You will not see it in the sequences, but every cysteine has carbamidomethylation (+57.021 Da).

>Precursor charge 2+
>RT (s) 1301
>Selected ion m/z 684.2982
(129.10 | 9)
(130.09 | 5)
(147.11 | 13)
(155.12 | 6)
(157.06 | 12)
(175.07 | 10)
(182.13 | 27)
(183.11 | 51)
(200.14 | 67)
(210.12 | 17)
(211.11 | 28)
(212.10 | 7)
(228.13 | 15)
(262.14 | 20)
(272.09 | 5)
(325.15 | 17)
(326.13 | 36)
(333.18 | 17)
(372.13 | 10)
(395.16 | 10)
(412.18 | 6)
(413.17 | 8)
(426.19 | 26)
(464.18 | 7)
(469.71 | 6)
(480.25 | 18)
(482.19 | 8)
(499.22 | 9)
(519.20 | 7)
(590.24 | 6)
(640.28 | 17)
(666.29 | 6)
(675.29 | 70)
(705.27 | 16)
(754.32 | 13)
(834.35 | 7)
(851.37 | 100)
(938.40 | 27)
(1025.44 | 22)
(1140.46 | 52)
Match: QVDSSPNCFADK 99%
Modifications: only the fixed ones | Chemical formula: C56H86N16O22S | Mass error: -0.4 ppm | Stretches of unproven order: Q1-V2
Annotated peaks: y1 (147.11); y2 (262.14); y3 (333.18); y4 (480.25); y5 (640.28); y6 (754.32); y7 (851.37); y7++ (426.19); y8 (938.40); y8++ (469.71); y9 (1025.44); y10 (1140.46); b2 (228.13); y1-H2O (129.10); y1-NH3 (130.09); y7-NH3 (834.35); b2-H2O (210.12); b2-NH3 (211.11); b3-H2O (325.15); b3-NH3 (326.13); b4-H2O (412.18); b4-NH3 (413.17); b5-H2O (499.22); a2 (200.14); precursor-H2O++ (675.29); int(SS-H2O) (157.06); int(SS) (175.07); int(PN) (212.10); int(PNC) (372.13); int(PNCF) (519.20); int(PNCFA) (590.24); int(PNCFAD) (705.27)

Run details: Sample conditions: run type: standard. Precursor fragmentation: HCD. Source: synthetic peptides.